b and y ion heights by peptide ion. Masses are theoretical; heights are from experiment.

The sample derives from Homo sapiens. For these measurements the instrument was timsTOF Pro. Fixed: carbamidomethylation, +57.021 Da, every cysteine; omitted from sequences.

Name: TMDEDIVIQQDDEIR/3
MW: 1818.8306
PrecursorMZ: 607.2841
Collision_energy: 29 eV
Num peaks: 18
233.095 15 b_2+
288.203 27 y_2+
348.122 31 b_3+
417.246 29 y_3+
452.212 33 y_7++
477.165 31 b_4+
508.754 30 y_8++
532.273 67 y_4+
558.288 25 y_9++
592.192 52 b_5+
647.299 71 y_5+
705.276 44 b_6+
775.358 100 y_6+
804.344 41 b_7+
903.417 52 y_7+
917.428 21 b_8+
1016.501 33 y_8+
1115.569 12 y_9+

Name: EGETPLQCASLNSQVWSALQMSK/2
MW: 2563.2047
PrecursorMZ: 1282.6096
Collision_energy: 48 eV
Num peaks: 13
234.145 97 y_2+
365.185 44 y_3+
493.244 96 y_4+
514.214 81 b_5+
606.328 30 y_5+
627.298 75 b_6+
677.365 29 y_6+
755.357 79 b_7+
764.397 30 y_7+
950.476 34 y_8+
1049.545 93 y_9+
1378.678 66 y_12+
1387.616 100 b_13+

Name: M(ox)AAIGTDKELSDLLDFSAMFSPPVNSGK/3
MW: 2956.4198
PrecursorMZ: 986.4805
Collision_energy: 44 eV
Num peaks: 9
290.117 82 b_3+
405.209 58 y_4+
460.222 64 b_5+
601.330 86 y_6+
698.383 78 y_7+
785.415 58 y_8+
932.484 100 y_9+
1046.519 67 b_10+
1063.524 71 y_10+

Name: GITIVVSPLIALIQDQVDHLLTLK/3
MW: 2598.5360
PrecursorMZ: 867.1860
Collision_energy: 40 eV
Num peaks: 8
260.197 100 y_2+
385.245 87 b_4+
474.329 63 y_4+
484.313 99 b_5+
670.413 95 b_7+
724.472 89 y_6+
1009.088 86 y_18++
1066.625 28 y_9+

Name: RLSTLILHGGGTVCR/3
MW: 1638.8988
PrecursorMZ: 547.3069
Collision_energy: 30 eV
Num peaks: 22
335.150 23 y_2+
422.198 42 y_8++
434.218 13 y_3+
458.272 41 b_4+
467.795 36 b_8++
478.740 7 y_9++
496.306 33 b_9++
524.817 21 b_10++
535.266 28 y_4+
535.282 20 y_10++
553.327 15 b_11++
571.356 61 b_5+
592.287 3 y_5+
603.851 27 b_12++
649.309 36 y_6+
653.385 35 b_13++
684.440 100 b_6+
706.330 46 y_7+
797.524 50 b_7+
843.389 34 y_8+
956.473 18 y_9+
1069.557 7 y_10+

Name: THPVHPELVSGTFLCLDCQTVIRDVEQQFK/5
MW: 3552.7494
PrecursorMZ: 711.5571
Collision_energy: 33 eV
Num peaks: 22
239.114 72 b_2+
399.698 75 b_7++
456.240 56 b_8++
525.272 61 y_8++
549.291 42 b_10++
550.298 9 y_4+
572.294 67 b_5+
577.801 19 b_11++
681.872 69 y_11++
745.902 76 y_12++
798.389 43 b_7+
825.917 63 y_13++
838.417 56 b_15++
883.431 63 y_14++
911.473 36 b_8+
939.973 72 y_15++
952.472 46 b_17++
1010.542 37 b_9+
1019.988 100 y_16++
1076.530 54 y_17++
1154.595 49 b_11+
1255.643 17 b_12+

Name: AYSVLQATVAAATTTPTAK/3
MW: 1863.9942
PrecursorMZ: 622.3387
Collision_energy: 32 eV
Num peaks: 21
235.108 55 b_2+
322.140 64 b_3+
360.200 77 y_7++
416.250 100 y_4+
421.208 58 b_4+
517.298 54 y_5+
534.292 30 b_5+
618.346 61 y_6+
662.351 38 b_6+
666.362 78 y_14++
719.393 42 y_7+
733.388 74 b_7+
772.438 39 y_16++
790.431 66 y_8+
834.436 66 b_8+
861.468 53 y_9+
897.486 22 y_18++
932.505 28 y_10+
933.504 21 b_9+
1004.541 55 b_10+
1031.573 35 y_11+

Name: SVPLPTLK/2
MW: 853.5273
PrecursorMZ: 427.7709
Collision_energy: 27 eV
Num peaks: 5
260.197 46 y_2+
361.245 43 y_3+
458.297 100 y_4+
571.381 46 y_5+
668.434 59 y_6+

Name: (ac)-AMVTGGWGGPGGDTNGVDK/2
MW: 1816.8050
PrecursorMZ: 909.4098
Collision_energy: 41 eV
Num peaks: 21
245.095 45 b_2+
344.164 40 b_3+
418.230 32 y_4+
445.212 35 b_4+
502.233 48 b_5+
532.273 100 y_5+
559.254 96 b_6+
633.320 46 y_6+
745.334 19 b_7+
748.347 5 y_7+
802.355 30 b_8+
805.369 33 y_8+
859.377 39 b_9+
862.390 30 y_9+
959.443 55 y_10+
1016.464 42 y_11+
1073.486 27 y_12+
1259.565 28 y_13+
1316.587 44 y_14+
1373.608 16 y_15+
1474.656 30 y_16+

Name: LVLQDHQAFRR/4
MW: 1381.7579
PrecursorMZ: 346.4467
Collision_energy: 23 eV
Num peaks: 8
407.725 31 y_6++
465.239 100 y_7++
478.288 43 y_3+
529.268 77 y_8++
585.810 74 y_9++
635.344 83 y_10++
677.384 45 y_5+
929.470 49 y_7+

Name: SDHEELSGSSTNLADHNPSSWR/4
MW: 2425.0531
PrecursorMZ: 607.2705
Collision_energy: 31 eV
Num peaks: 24
340.125 32 b_3+
361.198 29 y_2+
399.667 45 b_7++
442.212 56 y_7++
448.230 47 y_3+
469.168 54 b_4+
535.244 49 y_9++
535.262 18 y_4+
565.733 55 b_11++
591.786 70 y_10++
598.210 100 b_5+
632.315 52 y_5+
648.808 61 y_11++
699.331 56 y_12++
711.294 44 b_6+
742.847 37 y_13++
746.358 37 y_6+
786.363 32 y_14++
798.326 47 b_7+
814.874 32 y_15++
855.348 12 b_8+
979.454 38 y_18++
998.444 12 y_8+
1069.481 24 y_9+

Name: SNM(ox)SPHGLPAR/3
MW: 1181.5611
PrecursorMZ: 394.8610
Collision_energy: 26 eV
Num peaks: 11
246.156 39 y_2+
325.690 51 y_6++
343.209 58 y_3+
374.217 41 y_7++
417.733 49 y_8++
456.293 41 y_4+
491.250 30 y_9++
513.314 100 y_5+
650.373 32 y_6+
747.426 34 y_7+
834.458 38 y_8+